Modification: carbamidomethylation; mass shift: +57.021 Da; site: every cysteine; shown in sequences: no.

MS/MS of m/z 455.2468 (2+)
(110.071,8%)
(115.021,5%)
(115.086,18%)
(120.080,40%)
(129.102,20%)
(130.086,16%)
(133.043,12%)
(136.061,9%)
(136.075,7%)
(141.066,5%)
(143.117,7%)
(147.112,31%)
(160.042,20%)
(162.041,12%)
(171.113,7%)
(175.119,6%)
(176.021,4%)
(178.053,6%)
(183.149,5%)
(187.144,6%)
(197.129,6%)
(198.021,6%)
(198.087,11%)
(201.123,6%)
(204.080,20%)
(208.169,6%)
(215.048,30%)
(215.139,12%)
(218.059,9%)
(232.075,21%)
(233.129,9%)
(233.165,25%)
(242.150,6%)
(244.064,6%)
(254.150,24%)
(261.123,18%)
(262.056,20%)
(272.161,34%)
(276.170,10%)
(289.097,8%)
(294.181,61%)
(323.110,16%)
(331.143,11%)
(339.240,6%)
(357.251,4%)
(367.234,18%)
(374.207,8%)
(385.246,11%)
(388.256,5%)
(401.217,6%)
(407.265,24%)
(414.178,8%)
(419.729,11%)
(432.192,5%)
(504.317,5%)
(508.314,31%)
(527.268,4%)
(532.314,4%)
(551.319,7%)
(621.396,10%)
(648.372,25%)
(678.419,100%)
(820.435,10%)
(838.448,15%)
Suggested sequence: ACGLTLFK
Probability correct: 99%
Modifications: only the fixed ones
Elemental formula: C41H68N10O11S
Source protein: Ubiquitin carboxyl-terminal hydrolase 26 (Usp26, Q99MX1)
Location: 442-449
Residues whose order the peaks leave open: none
Peak annotations: Imm-F = 120.080 | y1-H2O = 129.102 | y1-NH3 = 130.086 | Imm-C(cam) = 133.043 | int GL-CO = 143.117 | y1 = 147.112 | int GL = 171.113 | int LT-CO = 187.144 | int LT-H2O = 197.129 | a2 = 204.080 | int LT = 215.139 | int CG = 218.059 | b2 = 232.075 | int GLT-H2O = 254.150 | int GLT = 272.161 | y2-H2O = 276.170 | b3 = 289.097 | y2 = 294.181 | int CGL = 331.143 | int GLTL = 385.246 | y3 = 407.265 | y7^2 = 419.729 | int CGLT = 432.192 | y4 = 508.314 | y5 = 621.396 | y6 = 678.419 | y7-H2O = 820.435 | y7 = 838.448

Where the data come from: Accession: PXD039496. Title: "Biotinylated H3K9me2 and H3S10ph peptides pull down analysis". The sample comes from Mus musculus. Experimental condition: strain: EGFP-SSC cell line; material: spermatogonial stem cell lysate; time: 48 h differentiation co-culture; extract: biotin-streptavidin peptide pull-down, on-bead digest. The sample was digested using trypsin. Measurements were performed with Orbitrap Fusion Lumos as the instrument. These are deconvoluted peaks, so an ion of higher charge, the precursor included, can appear at its 1+ m/z.